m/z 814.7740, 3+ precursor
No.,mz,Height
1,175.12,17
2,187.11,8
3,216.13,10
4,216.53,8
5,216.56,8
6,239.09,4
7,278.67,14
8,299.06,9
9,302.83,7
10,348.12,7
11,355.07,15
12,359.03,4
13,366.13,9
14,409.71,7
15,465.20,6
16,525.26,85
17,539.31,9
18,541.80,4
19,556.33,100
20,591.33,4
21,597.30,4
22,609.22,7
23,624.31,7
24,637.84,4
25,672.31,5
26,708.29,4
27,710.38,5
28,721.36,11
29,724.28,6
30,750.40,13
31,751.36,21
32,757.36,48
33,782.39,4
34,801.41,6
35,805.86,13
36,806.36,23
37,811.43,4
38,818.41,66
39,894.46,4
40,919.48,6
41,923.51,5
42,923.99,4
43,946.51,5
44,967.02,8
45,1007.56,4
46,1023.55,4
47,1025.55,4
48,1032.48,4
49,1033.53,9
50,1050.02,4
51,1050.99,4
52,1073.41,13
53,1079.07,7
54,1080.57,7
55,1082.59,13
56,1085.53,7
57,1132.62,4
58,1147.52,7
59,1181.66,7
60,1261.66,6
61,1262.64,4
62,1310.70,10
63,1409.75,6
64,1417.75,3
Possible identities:
  SVVSHSLTTLGVEVSKPPPQHDK, probability 0.99
Theoretical neutral mass: 2441.2914 Da | Error: +3.6 ppm | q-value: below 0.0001 | Species: Mus musculus | Measured neutral mass: 2441.300 Da | Order not fixed by the main ion series: S1-V2, S4-H5, T9-L10, P19-K23
Peak annotations: 818.41 is y7 | 1082.59 is b11 | 721.36 is y6 | 1310.70 is b13 | 1033.53 is y9 | 187.11 is b2 | 967.02 is y18^2+ | 624.31 is y5 | 1181.66 is b12 | 409.71 is y7^2+ | 1079.07 is y20^2+ | 1409.75 is b14 | 1261.66 is y11 | 946.51 is y8 | 710.38 is b7 | 672.31 is internal PPPQHD | 923.51 is y17^2+ | 1007.56 is b10-H2O | 811.43 is b8 | 1025.55 is b10 | 597.30 is b6 | 894.46 is b9-H2O | 1132.62 is y10 | 591.33 is b12^2+ | 541.80 is b11^2+ | 1417.75 is y13

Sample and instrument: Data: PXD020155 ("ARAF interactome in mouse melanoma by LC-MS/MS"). This sample is of Mus musculus origin. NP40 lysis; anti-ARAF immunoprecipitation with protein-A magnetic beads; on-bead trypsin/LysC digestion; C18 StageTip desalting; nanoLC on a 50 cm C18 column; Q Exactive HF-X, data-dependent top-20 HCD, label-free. Sample details: strain: NRAS-mutated mouse melanoma cells; material: cultured melanoma cells; medium: HAM F-12 with 10% fetal bovine serum; extract: anti-ARAF immunoprecipitation, on-bead tryptic digest. For digestion, trypsin was used. MS instrument: Q Exactive HF-X | fragmentation: HCD.